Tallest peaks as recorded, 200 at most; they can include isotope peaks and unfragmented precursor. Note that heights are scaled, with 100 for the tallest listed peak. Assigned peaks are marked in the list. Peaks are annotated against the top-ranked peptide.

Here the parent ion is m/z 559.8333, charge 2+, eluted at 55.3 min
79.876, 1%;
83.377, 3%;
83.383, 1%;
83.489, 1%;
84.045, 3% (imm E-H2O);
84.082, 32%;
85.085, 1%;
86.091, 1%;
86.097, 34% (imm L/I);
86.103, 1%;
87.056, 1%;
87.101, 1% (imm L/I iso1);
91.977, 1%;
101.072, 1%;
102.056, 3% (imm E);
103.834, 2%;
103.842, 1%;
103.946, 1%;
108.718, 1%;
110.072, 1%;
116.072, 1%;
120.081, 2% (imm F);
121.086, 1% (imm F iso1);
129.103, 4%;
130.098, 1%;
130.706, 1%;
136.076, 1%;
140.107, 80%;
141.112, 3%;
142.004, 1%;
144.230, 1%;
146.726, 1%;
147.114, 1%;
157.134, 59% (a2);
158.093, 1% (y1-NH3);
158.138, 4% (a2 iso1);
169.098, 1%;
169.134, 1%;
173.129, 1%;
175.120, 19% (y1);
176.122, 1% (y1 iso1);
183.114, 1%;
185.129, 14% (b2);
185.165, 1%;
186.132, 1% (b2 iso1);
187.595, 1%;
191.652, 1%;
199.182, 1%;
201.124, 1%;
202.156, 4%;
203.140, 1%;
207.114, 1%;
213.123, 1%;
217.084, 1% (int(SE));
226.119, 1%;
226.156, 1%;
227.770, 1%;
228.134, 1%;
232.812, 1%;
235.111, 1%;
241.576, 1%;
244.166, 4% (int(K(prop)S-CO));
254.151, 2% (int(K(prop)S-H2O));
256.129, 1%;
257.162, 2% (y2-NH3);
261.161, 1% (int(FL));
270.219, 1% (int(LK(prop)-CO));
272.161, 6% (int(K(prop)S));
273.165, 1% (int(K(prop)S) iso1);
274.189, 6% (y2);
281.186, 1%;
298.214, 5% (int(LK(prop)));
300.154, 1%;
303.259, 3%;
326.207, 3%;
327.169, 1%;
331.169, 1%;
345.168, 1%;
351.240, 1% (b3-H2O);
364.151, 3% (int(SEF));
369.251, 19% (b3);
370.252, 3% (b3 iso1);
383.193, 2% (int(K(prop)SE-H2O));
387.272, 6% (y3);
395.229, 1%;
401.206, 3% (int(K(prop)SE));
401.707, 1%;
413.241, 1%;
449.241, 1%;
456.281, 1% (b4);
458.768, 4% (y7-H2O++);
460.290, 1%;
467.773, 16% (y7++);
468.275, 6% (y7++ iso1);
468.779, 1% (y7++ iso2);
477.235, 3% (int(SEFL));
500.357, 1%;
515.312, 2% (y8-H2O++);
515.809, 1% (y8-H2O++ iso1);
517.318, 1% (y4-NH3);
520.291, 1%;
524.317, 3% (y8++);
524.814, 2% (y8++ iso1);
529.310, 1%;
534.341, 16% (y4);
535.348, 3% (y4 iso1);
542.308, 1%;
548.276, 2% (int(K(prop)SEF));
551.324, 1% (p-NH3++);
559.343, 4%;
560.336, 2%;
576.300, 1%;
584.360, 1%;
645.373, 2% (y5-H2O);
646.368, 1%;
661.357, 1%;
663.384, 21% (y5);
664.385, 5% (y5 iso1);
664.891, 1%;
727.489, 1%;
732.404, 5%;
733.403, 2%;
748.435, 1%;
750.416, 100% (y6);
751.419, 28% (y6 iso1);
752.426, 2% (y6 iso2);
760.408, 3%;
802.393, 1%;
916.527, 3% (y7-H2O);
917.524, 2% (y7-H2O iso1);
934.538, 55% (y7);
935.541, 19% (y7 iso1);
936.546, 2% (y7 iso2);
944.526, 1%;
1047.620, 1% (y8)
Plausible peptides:
1) ALK(prop)SEFLVR (very likely, 90%)
Elemental formula: C52H87N13O14; Theoretical neutral mass: 1117.6495 Da; Error: +2.2 ppm; Share of listed intensity explained: 71%; Neutral mass: 1117.652 Da; Stretches of unproven order: none

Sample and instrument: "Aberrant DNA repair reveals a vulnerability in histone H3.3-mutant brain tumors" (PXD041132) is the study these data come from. The origin of the sample is Homo sapiens. The sample: strain: U2OS; material: cells (histone gel bands from total extract). Enzyme: trypsin. The peptide ions were fragmented by HCD; the mass spectrometer was Q Exactive HF.